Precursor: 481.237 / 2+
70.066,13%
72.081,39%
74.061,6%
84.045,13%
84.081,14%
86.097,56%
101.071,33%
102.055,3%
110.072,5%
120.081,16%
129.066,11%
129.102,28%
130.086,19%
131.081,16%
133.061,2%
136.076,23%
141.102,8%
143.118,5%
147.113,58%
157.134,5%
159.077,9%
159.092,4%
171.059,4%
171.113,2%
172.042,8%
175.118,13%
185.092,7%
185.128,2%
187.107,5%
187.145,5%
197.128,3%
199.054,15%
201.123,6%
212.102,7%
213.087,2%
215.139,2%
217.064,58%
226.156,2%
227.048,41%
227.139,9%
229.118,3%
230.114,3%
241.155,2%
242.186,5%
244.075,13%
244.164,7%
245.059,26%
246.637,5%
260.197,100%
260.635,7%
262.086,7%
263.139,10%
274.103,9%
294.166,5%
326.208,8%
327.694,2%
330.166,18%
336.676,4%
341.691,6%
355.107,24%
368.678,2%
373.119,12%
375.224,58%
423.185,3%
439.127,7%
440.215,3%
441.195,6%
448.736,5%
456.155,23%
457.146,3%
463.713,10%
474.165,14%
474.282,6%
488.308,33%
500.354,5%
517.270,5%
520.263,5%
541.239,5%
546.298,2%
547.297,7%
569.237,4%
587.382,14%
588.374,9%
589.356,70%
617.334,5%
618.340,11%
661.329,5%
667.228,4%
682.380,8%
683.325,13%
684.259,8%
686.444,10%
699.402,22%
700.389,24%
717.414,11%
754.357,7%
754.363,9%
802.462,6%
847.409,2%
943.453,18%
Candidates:
#1 C[+39.9949]TQTLDLK	0.75
Neutral mass: 960.459 Da
Annotation:
260.197	y2
589.356	y5
217.064	a2
375.224	y3
147.113	y1
86.097	immonium L/I
227.048	b2-H2O
488.308	y4
101.071	immonium Q
129.102	y1-H2O
245.059	b2
355.107	b3-H2O
700.389	y6-NH3
456.155	b4-H2O
699.402	y6-H2O
130.086	y1-NH3
330.166	internal-TLD
474.165	b4
84.081	immonium K-NH3
84.045	immonium Q-NH3
373.119	b3
717.414	y6
684.259	b6-H2O
212.102	internal-TQ-H2O
201.123	internal-LD-CO
74.061	immonium T
242.186	y2-H2O
187.145	internal-TL-CO
569.237	b5-H2O
230.114	internal-TQ
197.128	internal-TL-H2O
229.118	internal-LD
215.139	internal-TL

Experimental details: The sample originates from Arabidopsis thaliana. The sample: strain: Col-0; material: root; treatment: biotin 150 µM, 1 h; extract: streptavidin pull-down of biotinylated proteins. Protein digestion was performed with trypsin. Data acquired on Q Exactive HF. Fragment peaks have been charge-reduced to 1+ wherever their charge could be determined.